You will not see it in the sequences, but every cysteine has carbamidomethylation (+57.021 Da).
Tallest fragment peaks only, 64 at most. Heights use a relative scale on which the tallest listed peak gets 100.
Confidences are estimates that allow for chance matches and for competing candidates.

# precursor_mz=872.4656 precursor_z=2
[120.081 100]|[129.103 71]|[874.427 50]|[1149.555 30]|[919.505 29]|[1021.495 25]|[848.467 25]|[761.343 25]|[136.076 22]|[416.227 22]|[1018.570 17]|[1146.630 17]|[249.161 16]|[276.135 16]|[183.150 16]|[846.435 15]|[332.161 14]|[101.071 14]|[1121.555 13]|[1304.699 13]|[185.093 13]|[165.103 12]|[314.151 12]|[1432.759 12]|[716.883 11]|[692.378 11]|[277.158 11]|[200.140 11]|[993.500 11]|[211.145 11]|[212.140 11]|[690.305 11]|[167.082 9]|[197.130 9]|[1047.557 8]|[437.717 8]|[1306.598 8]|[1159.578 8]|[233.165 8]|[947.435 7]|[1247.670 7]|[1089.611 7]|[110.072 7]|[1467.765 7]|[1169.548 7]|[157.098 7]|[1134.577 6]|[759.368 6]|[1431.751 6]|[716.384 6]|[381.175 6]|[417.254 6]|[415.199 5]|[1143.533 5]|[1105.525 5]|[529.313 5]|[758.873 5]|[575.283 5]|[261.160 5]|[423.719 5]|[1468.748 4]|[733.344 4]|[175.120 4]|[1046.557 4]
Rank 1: YLYGTGAVAGVYLPGSR
Reliability: high
Could also be: none close
Modified residues: none; Chemical formula: C81H122N20O23; Precursor mass error: +10.0 ppm; Bond coverage: 12 of 16; Protein: Plectin (Plec, Q9QXS1); Protein's organism: Mus musculus; Observed mass: 1742.917 Da; Order taken from the database: Y1-L2, G10-V11, P14-S16
Fragment matches:
y1	175.120
y4	416.227
y5	529.313
y6	692.378
y8	848.467
y9	919.505
y10	1018.570
y11	1089.611
y12	1146.630
y13	1247.670
y14	1304.699
y15	1467.765
b2	277.158
a2	249.161
Y immonium	136.076

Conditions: The sample derives from Mus musculus. The sample: strain: C2C12; material: cells; treatment: lactate; dose: 50 mM; extract: anti-lactyl-lysine immunoprecipitation. The digest was prepared with trypsin. Spectra from Orbitrap Exploris 480, fragmentation method HCD.